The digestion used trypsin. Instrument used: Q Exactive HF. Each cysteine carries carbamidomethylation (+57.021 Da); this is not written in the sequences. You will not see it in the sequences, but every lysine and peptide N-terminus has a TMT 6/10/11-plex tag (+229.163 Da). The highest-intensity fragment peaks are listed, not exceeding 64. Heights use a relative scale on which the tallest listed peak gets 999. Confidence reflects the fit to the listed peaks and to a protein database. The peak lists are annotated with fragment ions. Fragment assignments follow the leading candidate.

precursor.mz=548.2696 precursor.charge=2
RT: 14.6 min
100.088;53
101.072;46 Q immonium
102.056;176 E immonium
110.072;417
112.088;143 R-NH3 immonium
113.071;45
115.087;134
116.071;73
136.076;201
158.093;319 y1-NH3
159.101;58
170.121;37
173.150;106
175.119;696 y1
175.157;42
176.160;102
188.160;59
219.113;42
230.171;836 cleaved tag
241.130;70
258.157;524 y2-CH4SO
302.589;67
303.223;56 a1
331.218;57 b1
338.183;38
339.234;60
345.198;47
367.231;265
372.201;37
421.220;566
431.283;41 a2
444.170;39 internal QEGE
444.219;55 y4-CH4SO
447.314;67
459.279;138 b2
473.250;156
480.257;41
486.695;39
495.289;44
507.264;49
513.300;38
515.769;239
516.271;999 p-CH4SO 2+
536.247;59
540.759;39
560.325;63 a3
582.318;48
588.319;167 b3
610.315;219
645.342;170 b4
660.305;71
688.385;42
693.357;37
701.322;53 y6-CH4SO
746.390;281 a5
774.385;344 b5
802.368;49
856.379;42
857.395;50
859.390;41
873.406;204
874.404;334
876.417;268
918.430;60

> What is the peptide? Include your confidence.
1. TQEGEM(ox)R (0.99)